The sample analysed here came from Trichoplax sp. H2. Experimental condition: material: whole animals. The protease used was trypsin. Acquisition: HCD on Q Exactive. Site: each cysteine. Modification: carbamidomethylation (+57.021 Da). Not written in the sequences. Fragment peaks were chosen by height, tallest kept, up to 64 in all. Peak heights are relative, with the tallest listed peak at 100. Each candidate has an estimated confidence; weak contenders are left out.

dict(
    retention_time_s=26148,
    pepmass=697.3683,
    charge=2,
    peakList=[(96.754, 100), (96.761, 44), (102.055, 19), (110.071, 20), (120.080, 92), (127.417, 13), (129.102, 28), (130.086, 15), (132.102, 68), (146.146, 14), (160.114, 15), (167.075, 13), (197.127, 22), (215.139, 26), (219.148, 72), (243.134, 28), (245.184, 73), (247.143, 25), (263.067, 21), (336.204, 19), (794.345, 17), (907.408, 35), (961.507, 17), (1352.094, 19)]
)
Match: FVDAVDM[Oxidation]IIELL [90%]
PTMs: oxidation on M7; Formula: C64H104N12O20S; Monoisotopic mass: 1392.7211 Da; Precursor error: +0.7 ppm; Bond coverage: 5 of 11; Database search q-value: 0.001; Protein: Haloacid dehalogenase-like hydrolase domain-containing protein 2 (TRIADDRAFT_24696, B3RU17); Residues: 247-258; Order not fixed by the main ion series: F1-V2, D3-M7, I9-E10
Annotation:
120.08: immonium F
245.18: y(2)
219.15: a(2)
132.10: y(1)
907.41: b(8)
243.13: internal IE
215.14: internal IE-CO
247.14: b(2)
263.07: internal DM[Oxidation]
102.06: immonium E
794.35: b(7)